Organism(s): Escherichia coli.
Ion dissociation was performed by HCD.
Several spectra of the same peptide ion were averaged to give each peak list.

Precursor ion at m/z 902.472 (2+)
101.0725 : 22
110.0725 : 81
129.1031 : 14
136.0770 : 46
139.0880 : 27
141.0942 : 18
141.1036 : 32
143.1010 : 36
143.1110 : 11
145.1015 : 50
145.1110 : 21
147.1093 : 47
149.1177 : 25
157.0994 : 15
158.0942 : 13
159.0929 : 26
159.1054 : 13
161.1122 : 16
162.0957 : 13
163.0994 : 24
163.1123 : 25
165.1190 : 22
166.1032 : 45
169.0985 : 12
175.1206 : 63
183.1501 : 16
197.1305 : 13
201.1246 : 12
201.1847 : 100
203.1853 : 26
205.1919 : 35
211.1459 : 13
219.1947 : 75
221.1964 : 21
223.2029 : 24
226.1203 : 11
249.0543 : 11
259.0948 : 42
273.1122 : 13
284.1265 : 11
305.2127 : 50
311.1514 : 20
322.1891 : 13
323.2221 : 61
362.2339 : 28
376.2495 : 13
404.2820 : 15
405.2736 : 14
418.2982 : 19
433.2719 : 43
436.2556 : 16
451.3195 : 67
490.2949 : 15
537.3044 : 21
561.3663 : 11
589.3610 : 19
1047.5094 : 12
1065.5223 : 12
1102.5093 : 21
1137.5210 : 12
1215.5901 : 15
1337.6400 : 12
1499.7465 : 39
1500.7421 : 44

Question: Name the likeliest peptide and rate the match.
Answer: (+304.21)-GAGVIGC(+57.02)EYASIFR, probability 0.99

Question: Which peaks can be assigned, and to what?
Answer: 136.0770 [immonium Y], 158.0942 [y1-NH3], 175.1206 [y1], 305.2127 [tag ion], 322.1891 [y2], 362.2339 [b1], 405.2736 [a2], 433.2719 [b2], 490.2949 [b3], 561.3663 [a4], 589.3610 [b4], 1102.5093 [y9], 1215.5901 [y10]

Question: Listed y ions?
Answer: y1, y2, y9 and y10.

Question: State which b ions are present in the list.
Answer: b1, b2, b3 and b4.